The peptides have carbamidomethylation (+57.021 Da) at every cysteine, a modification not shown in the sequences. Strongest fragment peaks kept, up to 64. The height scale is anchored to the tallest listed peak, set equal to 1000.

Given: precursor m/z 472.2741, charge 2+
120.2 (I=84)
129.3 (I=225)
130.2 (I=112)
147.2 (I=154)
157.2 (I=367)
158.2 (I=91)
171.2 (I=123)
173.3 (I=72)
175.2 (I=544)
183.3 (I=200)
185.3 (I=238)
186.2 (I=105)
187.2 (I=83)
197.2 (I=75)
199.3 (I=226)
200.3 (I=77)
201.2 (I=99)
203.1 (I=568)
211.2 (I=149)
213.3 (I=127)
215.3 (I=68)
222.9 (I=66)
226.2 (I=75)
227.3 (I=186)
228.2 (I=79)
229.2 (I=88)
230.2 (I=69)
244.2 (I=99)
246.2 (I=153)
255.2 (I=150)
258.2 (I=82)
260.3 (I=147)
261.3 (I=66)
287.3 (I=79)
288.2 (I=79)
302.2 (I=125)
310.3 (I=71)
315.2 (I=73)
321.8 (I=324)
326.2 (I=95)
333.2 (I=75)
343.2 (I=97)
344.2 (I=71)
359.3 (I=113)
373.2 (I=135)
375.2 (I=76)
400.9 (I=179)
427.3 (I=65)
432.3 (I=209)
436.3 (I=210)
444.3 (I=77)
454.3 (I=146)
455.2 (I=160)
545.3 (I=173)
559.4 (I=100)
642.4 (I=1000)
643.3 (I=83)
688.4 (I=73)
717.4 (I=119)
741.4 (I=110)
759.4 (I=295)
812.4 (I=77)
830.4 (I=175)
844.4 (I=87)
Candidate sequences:
1. MAVPLVSAR	99%
Modifications: none
Calculated mass: 942.5321 Da
Precursor neutral mass: 942.534 Da
Residues the ladder does not order: none
Identified fragments:
* 175.2 = y1
* 246.2 = y2
* 333.2 = y3
* 432.3 = y4
* 545.3 = y5
* 642.4 = y6
* 321.8 = y6^2
* 741.4 = y7
* 812.4 = y8
* 203.1 = b2
* 302.2 = b3
* 157.2 = y1-18
* 229.2 = y2-17
* 315.2 = y3-18
* 643.3 = y6 13C

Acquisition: The sample originates from Salmonella phage SPN3US. Experimental condition: material: cells; medium: M9CA medium with glucose. Digestion of the proteins employed trypsin. The peptides were measured on Orbitrap Fusion Lumos. Fragment masses are of low resolution, good to about 0.5 m/z.